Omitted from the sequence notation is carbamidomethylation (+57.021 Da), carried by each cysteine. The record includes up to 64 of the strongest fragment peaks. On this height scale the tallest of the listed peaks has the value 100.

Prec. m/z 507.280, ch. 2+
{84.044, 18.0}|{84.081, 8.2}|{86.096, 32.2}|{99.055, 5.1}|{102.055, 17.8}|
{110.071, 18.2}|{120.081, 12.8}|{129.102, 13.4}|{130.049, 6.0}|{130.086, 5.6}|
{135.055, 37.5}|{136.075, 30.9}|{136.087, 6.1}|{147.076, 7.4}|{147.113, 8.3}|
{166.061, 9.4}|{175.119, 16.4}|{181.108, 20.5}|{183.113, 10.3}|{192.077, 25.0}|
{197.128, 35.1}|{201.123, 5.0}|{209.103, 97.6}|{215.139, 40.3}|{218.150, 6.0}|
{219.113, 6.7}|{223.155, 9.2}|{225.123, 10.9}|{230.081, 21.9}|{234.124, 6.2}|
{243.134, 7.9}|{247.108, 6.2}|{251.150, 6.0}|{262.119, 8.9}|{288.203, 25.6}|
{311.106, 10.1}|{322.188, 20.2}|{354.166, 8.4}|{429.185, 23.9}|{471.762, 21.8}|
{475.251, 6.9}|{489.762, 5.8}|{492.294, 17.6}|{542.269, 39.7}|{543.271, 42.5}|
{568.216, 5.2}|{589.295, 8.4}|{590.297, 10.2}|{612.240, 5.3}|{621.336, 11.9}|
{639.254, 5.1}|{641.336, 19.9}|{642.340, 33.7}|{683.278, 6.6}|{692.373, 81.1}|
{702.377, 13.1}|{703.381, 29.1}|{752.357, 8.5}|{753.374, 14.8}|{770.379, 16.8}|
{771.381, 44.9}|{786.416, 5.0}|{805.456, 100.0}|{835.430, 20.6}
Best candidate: AHIAELGFR - 0.99
PTMs: none | Matched intensity: 39% | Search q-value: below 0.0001 | Protein match: Uncharacterized protein (KIW84_064008, A0A9D4WBJ9) | Organism: Pisum sativum | Measured neutral mass: 1012.545 Da | Stretches of unproven order: L6-G7
Assignments:
{84.044, 18.0} [imm. E-18]|{84.081, 8.2} [n/a]|{86.096, 32.2} [imm. L/I]|{99.055, 5.1} [n/a]|{102.055, 17.8} [imm. E]|
{110.071, 18.2} [imm. H]|{120.081, 12.8} [imm. F]|{129.102, 13.4} [n/a]|{130.049, 6.0} [n/a]|{130.086, 5.6} [n/a]|
{135.055, 37.5} [n/a]|{136.075, 30.9} [n/a]|{136.087, 6.1} [n/a]|{147.076, 7.4} [n/a]|{147.113, 8.3} [n/a]|
{166.061, 9.4} [n/a]|{175.119, 16.4} [y(1)]|{181.108, 20.5} [a(2)]|{183.113, 10.3} [n/a]|{192.077, 25.0} [n/a]|
{197.128, 35.1} [n/a]|{201.123, 5.0} [n/a]|{209.103, 97.6} [b(2)]|{215.139, 40.3} [n/a]|{218.150, 6.0} [n/a]|
{219.113, 6.7} [n/a]|{223.155, 9.2} [n/a]|{225.123, 10.9} [n/a]|{230.081, 21.9} [n/a]|{234.124, 6.2} [n/a]|
{243.134, 7.9} [n/a]|{247.108, 6.2} [n/a]|{251.150, 6.0} [n/a]|{262.119, 8.9} [n/a]|{288.203, 25.6} [n/a]|
{311.106, 10.1} [n/a]|{322.188, 20.2} [b(3)]|{354.166, 8.4} [n/a]|{429.185, 23.9} [n/a]|{471.762, 21.8} [y(8)^2+]|
{475.251, 6.9} [n/a]|{489.762, 5.8} [n/a]|{492.294, 17.6} [y(4)]|{542.269, 39.7} [n/a]|{543.271, 42.5} [n/a]|
{568.216, 5.2} [n/a]|{589.295, 8.4} [n/a]|{590.297, 10.2} [n/a]|{612.240, 5.3} [n/a]|{621.336, 11.9} [y(5)]|
{639.254, 5.1} [n/a]|{641.336, 19.9} [n/a]|{642.340, 33.7} [n/a]|{683.278, 6.6} [n/a]|{692.373, 81.1} [b(7)]|
{702.377, 13.1} [n/a]|{703.381, 29.1} [n/a]|{752.357, 8.5} [n/a]|{753.374, 14.8} [n/a]|{770.379, 16.8} [n/a]|
{771.381, 44.9} [n/a]|{786.416, 5.0} [n/a]|{805.456, 100.0} [y(7)]|{835.430, 20.6} [n/a]

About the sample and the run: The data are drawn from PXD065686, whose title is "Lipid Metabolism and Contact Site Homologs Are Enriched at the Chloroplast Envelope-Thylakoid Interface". The biological material was derived from Lathyrus oleraceus. The sample: material: chloroplast membrane fraction; extract: sucrose gradient membrane fraction, in-gel tryptic digest. Cleaved with trypsin. Spectra were acquired on Orbitrap Eclipse.